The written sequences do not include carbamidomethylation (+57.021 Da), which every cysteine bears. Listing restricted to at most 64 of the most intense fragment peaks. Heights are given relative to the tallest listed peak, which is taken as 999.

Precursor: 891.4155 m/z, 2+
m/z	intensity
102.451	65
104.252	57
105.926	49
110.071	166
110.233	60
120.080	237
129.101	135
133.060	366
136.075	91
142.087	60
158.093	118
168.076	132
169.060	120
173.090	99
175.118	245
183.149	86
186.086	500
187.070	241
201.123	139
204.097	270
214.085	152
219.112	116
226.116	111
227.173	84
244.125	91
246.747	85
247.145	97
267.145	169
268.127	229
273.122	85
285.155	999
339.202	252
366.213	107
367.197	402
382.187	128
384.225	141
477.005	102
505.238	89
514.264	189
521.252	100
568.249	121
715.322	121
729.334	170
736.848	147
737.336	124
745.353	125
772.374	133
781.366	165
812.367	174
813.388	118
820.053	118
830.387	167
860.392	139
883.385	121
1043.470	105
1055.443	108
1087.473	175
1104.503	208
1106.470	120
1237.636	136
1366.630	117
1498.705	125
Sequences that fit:
#1 QGVVFM(+15.99)PFHFAETAAN (90%)
Modified residues: oxidation on M6
Calculated monoisotopic mass: 1780.8243 Da
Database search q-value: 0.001
Protein: F420-dependent formate dehydrogenase 1 subunit alpha (fdhA1, Q6LXQ1)
Residues: 633-648
Organism: Methanococcus maripaludis
Peptide ends: one end was not made by the enzyme
Order taken from the database: Q1-G2, F5-M6, P7-F8, H9-A14
Annotation:
102.451	65	unassigned
104.252	57	unassigned
105.926	49	unassigned
110.071	166	imm. H
110.233	60	unassigned
120.080	237	imm. F
129.101	135	unassigned
133.060	366	y1
136.075	91	unassigned
142.087	60	unassigned
158.093	118	a2
168.076	132	b2-18
169.060	120	b2-17
173.090	99	internal TA
175.118	245	unassigned
183.149	86	unassigned
186.086	500	b2
187.070	241	y2-17
201.123	139	unassigned
204.097	270	y2
214.085	152	unassigned
219.112	116	internal FA
226.116	111	unassigned
227.173	84	unassigned
244.125	91	unassigned
246.747	85	unassigned
247.145	97	internal VF
267.145	169	b3-18
268.127	229	b3-17
273.122	85	unassigned
285.155	999	b3
339.202	252	unassigned
366.213	107	b4-18
367.197	402	b4-17
382.187	128	internal PFH
384.225	141	b4
477.005	102	unassigned
505.238	89	unassigned
514.264	189	b5-17
521.252	100	b9-18^2
568.249	121	unassigned
715.322	121	unassigned
729.334	170	internal PFHFAE
736.848	147	unassigned
737.336	124	unassigned
745.353	125	b13-18^2
772.374	133	unassigned
781.366	165	b14-17^2
812.367	174	unassigned
813.388	118	unassigned
820.053	118	unassigned
830.387	167	unassigned
860.392	139	y8
883.385	121	unassigned
1043.470	105	unassigned
1055.443	108	unassigned
1087.473	175	y10-17
1104.503	208	y10
1106.470	120	unassigned
1237.636	136	unassigned
1366.630	117	unassigned
1498.705	125	unassigned

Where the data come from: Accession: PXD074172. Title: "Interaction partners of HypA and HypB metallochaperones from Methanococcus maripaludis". The biological source of the sample is Methanococcus maripaludis. Recorded for this sample: material: Strep-Tactin affinity-purified protein complexes. Proteins were proteolysed with trypsin. Tandem mass spectra were obtained on Orbitrap Fusion Lumos.